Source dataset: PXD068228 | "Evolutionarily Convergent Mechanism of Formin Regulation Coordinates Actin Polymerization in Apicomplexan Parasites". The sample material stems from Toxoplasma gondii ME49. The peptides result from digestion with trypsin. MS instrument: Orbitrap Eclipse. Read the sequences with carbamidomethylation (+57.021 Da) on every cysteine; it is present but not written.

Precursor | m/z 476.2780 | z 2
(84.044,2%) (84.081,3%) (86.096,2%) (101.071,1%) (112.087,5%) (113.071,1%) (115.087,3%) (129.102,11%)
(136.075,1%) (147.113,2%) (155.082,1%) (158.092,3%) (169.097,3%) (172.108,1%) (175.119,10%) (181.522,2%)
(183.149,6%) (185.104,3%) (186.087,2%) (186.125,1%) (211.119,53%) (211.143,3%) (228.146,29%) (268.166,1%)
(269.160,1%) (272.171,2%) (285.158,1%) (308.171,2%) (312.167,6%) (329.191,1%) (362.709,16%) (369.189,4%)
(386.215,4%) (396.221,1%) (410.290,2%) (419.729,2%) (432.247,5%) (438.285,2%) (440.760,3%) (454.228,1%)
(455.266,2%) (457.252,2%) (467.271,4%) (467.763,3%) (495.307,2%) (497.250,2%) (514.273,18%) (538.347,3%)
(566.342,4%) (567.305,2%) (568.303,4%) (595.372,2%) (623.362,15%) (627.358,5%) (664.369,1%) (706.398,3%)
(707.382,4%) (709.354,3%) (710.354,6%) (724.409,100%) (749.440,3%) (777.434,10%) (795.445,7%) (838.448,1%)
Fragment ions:
- 724.409: y8
- 211.119: b2-NH3
- 228.146: b2
- 514.273: y6
- 362.709: y8++
- 623.362: b7
- 175.119: y1
- 777.434: b9
- 183.149: internal PI-CO
- 312.167: y3-NH3
- 432.247: y9-NH3++
- 627.358: y7
- 112.087: R-NH3 immonium
- 467.271: precursor-H2O++
- 707.382: y8-NH3
- 566.342: b6
- 369.189: y4-NH3
- 386.215: y4
- 211.143: internal PI
- 467.763: precursor-NH3++
- 538.347: a6
- 749.440: a9
- 440.760: y9++
- 158.092: y1-NH3
- 86.096: L/I immonium
- 457.252: y5
- 497.250: y6-NH3
- 438.285: b4
- 495.307: b5
- 186.087: internal GAG
- 595.372: a7
- 308.171: b3-NH3
- 410.290: a4
- 329.191: y3
- 268.166: internal PIG
- 155.082: internal GP
Rank 1: ARPIGAGPGR (prob. 99%)
PTMs: none
Elemental formula: C40H70N16O11
Error: +0.5 ppm
Cleavages seen: 8 of 9
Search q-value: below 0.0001
Source protein: Domain K-type RNA binding proteins family protein (TGME49_235930, A0A125YQ54)
Organism: Toxoplasma gondii
Residues whose order the peaks leave open: P8-G9